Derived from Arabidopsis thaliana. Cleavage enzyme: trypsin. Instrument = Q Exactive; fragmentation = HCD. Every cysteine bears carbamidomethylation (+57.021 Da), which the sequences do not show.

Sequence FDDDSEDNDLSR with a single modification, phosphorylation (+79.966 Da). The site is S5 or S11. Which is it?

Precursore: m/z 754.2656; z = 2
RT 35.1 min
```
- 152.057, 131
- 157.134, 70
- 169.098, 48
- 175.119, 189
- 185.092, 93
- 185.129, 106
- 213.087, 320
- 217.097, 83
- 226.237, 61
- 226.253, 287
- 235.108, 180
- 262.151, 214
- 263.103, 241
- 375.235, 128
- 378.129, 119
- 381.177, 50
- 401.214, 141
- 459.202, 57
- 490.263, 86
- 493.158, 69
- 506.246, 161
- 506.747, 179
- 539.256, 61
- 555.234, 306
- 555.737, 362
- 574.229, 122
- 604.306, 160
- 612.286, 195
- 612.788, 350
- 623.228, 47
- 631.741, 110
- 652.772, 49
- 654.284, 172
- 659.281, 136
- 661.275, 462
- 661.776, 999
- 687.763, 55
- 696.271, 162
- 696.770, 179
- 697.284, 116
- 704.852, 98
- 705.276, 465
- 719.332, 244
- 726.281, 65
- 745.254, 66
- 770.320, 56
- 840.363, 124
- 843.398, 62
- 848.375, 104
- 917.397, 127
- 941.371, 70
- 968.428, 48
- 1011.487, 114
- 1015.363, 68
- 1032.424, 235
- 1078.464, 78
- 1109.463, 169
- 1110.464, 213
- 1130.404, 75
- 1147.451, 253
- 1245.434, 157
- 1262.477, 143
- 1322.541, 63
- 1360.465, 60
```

S5 bears the modification, and the peptide is FDDDS[Phospho]EDNDLSR. Judged by y2 at 262.151, y5 at 604.306 and y6 at 719.332, the fit is to S5 and not to S11.

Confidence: 99%
Peaks accounted for:
mz,ion
175.12,y1
235.11,a2
262.15,y2
263.10,b2
375.24,y3
378.13,b3
459.20,y8-H3PO4 2+
490.26,y4
493.16,b4
574.23,y10-H3PO4 2+
604.31,y5
631.74,y11-H3PO4 2+
705.28,p-H3PO4 2+
719.33,y6
745.25,p-H2O 2+
848.38,y7
917.40,y8-H3PO4
1032.42,y9-H3PO4
1130.40,y9
1147.45,y10-H3PO4
1245.43,y10
1262.48,y11-H3PO4
1360.47,y11